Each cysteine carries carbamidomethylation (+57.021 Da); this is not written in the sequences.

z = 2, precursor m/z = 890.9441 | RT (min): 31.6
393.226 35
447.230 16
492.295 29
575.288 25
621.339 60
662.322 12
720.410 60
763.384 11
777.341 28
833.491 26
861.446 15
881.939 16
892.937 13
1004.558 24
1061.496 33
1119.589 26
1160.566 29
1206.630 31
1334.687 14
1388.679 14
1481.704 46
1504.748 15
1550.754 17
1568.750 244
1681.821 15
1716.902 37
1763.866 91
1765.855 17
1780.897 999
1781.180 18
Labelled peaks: 393.226 (y3); 447.230 (b4); 492.295 (y4); 575.288 (b5); 621.339 (y5); 662.322 (b6); 720.410 (y6); 777.341 (b7); 833.491 (y7); 881.939 (precursor-H2O++); 1004.558 (y9); 1061.496 (b10); 1119.589 (y10); 1160.566 (b11); 1206.630 (y11); 1334.687 (y12); 1388.679 (b13); 1481.704 (y13); 1504.748 (y14-CH4SO); 1568.750 (y14); 1681.821 (y15); 1780.897 (precursor)
Leading candidate: VISM[+15.9949]QSDGNIVEVFAR
Reliability: very likely
Chemical formula: C76H125N21O26S | Monoisotopic mass: 1779.8825 Da | Precursor error: -5.0 ppm | Cleavages seen: 12 of 15 | Observed mass: 1779.874 Da | Order not fixed by the main ion series: G8-N9, F14-R16

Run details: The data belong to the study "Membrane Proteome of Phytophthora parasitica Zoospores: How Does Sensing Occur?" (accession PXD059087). Derived from Phytophthora nicotianae. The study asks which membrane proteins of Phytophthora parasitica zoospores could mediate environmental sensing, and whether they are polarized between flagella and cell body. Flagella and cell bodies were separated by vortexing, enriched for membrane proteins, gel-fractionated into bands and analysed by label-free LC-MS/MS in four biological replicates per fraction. Flagella and cell bodies separated, membrane proteins enriched (Mem-PER kit), SDS-PAGE gel bands trypsin-digested, C18 desalted; nanoElute C18 Aurora column, timsTOF Pro, positive DDA-PASEF, PEAKS label-free quantification. Conditions of this sample: material: zoospore flagella membrane fraction; time: zoospore stage; medium: V8 liquid medium, then 2% water agar for 7 days, zoospores released in water; extract: membrane-enriched (Mem-PER), SDS-PAGE gel band in-gel tryptic digest. Digested with trypsin. Acquisition instrument: timsTOF Pro.